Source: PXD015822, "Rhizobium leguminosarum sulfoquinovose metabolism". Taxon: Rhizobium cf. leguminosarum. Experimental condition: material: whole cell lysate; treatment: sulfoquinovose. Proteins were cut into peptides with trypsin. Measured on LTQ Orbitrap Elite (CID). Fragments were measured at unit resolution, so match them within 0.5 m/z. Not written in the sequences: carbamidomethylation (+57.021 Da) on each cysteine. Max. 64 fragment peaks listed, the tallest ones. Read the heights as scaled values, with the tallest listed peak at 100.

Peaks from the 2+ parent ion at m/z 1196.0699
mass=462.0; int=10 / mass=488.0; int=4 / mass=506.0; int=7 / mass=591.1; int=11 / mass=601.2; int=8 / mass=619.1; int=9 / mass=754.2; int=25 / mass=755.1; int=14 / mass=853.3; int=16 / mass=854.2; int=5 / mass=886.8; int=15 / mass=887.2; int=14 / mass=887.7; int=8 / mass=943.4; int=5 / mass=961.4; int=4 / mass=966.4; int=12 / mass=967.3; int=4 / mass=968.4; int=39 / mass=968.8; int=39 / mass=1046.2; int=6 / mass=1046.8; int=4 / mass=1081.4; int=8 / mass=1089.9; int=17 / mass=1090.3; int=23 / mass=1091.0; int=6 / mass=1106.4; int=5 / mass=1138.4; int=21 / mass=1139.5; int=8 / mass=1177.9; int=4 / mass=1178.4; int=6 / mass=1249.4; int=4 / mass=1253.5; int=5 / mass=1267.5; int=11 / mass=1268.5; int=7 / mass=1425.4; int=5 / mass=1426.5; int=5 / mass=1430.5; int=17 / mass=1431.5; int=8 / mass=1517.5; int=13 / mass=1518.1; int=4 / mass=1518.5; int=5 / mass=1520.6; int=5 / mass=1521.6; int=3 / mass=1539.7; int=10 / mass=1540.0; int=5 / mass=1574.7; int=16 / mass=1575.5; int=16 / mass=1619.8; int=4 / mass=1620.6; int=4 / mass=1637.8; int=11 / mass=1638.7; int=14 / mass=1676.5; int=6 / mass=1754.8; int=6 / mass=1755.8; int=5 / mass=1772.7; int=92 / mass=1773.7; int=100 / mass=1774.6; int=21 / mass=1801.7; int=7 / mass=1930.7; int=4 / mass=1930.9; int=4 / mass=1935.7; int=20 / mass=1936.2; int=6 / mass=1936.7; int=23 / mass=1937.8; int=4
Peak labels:
* 462.0 = y4
* 591.1 = y5
* 601.2 = b6-H2O
* 619.1 = b6
* 754.2 = y6
* 755.1 = y6 isotope
* 853.3 = y7
* 854.2 = y7 isotope
* 886.8 = y16++
* 943.4 = b10-H2O
* 961.4 = b10
* 966.4 = y8
* 967.3 = y8 isotope
* 968.4 = y17++
* 1081.4 = y9
* 1090.3 = y20++
* 1106.4 = b11-H2O
* 1138.4 = y10
* 1139.5 = y10 isotope
* 1249.4 = y11-H2O
* 1253.5 = b12
* 1267.5 = y11
* 1268.5 = y11 isotope
* 1425.4 = b14
* 1426.5 = b14 isotope
* 1430.5 = y12
* 1431.5 = y12 isotope
* 1517.5 = y13
* 1520.6 = b15-H2O
* 1521.6 = b15-H2O isotope
* 1574.7 = y14
* 1575.5 = y14 isotope
* 1619.8 = b16-H2O
* 1620.6 = b16-H2O isotope
* 1637.8 = b16
* 1638.7 = b16 isotope
* 1754.8 = y16-H2O
* 1755.8 = y16-H2O isotope
* 1772.7 = y16
* 1773.7 = y16 isotope
* 1935.7 = y17
Likeliest peptide: VLSGVYPTGSYEGDIVYEGETR
Confidence: 0.99
Modified residues: none; Mass error: -1.1 ppm; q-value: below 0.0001; Precursor neutral mass: 2390.125 Da; Order not fixed by the main ion series: V1-L2, S3-V5, P7-T8, G19-R22